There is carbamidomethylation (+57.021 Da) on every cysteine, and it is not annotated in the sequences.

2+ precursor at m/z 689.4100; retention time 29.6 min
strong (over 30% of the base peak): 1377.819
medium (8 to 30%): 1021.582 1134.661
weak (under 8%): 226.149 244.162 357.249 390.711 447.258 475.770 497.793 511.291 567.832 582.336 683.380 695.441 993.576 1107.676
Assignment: GARPTVTPLGAIPK
Certainty: highly likely
Elemental formula: C62H108N18O17; Calculated monoisotopic mass: 1376.8140 Da; Error: -6.2 ppm; Bond coverage: 6 of 13; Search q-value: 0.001; Protein match: TonB-dependent receptor (CCNA_03023, A0A0H3CAJ6); Location: 263-276; Species: Caulobacter vibrioides; Neutral mass: 1376.805 Da; Termini: one end was not made by the enzyme; Residues the ladder does not order: G1-V6, P8-L9, P13-K14
Fragment ions:
- p, 1377.819
- b12, 1134.661
- b11, 1021.582
- b11²⁺, 511.291
- b7, 683.380
- y2, 244.162
- b10²⁺, 475.770
- b6, 582.336
- y7, 695.441
- b9²⁺, 447.258
- b12²⁺, 567.832
- y3, 357.249
- a11, 993.576

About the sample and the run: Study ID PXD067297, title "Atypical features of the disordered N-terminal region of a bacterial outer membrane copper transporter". This sample is of Caulobacter vibrioides NA1000 origin. Sample conditions: strain: NA1000; medium: PYE. Peptides were produced with trypsin as the protease. Instrument for these spectra: timsTOF Pro.